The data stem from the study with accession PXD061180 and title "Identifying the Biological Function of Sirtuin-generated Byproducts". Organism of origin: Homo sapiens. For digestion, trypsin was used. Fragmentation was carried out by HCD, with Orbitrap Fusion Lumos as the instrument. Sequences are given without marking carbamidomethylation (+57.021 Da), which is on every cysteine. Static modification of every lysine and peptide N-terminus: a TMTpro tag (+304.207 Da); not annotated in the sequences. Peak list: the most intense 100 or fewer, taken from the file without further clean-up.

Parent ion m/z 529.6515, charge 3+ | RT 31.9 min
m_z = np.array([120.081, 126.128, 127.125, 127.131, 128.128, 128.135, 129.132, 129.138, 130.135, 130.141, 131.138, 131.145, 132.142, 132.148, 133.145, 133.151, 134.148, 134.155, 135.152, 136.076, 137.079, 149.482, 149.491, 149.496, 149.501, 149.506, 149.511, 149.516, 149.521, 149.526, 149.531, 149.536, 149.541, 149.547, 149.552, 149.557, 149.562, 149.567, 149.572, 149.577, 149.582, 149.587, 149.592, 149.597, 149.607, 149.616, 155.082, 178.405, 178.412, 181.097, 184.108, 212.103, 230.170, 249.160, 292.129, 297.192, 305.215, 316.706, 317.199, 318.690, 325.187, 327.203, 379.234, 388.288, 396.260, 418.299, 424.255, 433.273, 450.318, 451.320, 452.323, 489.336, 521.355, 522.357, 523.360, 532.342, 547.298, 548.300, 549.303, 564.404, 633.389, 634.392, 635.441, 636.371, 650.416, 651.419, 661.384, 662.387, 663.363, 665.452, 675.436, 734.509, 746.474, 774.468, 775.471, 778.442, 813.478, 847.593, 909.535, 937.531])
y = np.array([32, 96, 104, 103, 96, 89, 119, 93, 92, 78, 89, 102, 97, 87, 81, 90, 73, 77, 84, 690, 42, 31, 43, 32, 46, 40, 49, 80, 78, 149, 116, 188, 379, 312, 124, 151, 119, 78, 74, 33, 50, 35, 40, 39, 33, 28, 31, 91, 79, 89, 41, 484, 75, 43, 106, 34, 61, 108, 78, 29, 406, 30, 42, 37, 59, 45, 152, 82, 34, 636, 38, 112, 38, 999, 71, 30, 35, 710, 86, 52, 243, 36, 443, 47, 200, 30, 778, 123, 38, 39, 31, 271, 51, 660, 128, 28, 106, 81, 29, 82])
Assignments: 451.320 y1 | 522.357 y2 | 650.416 y3 | 813.478 y4 | 433.273 b1 | 548.300 b2 | 661.384 b3 | 774.468 b4 | 937.531 b5 | 317.199 y3-NH3^2 | 909.535 y5-NH3 | 633.389 a3 | 746.474 a4 | 292.129 int YQ | 136.076 Y immonium | 305.215 intact tag | 126.128 tag reporter | 127.125 tag reporter | 127.131 tag reporter | 128.128 tag reporter | 128.135 tag reporter | 129.132 tag reporter | 129.138 tag reporter | 130.135 tag reporter | 130.141 tag reporter | 131.138 tag reporter | 131.145 tag reporter | 132.142 tag reporter | 132.148 tag reporter | 133.145 tag reporter | 133.151 tag reporter | 134.148 tag reporter | 134.155 tag reporter | 135.152 tag reporter | 137.079 Y immonium iso1 | 452.323 y1 iso1 | 523.360 y2 iso1 | 549.303 b2 iso1 | 634.392 a3 iso1 | 651.419 y3 iso1 | 662.387 b3 iso1 | 775.471 b4 iso1
Top hit: QDILYQAK
Reliability: 0.99
Chemical formula: C60[13C]14H121N13[15N]4O20; Error: +0.1 ppm; Protein's organism: Homo sapiens; Cleavage: one end was not made by the enzyme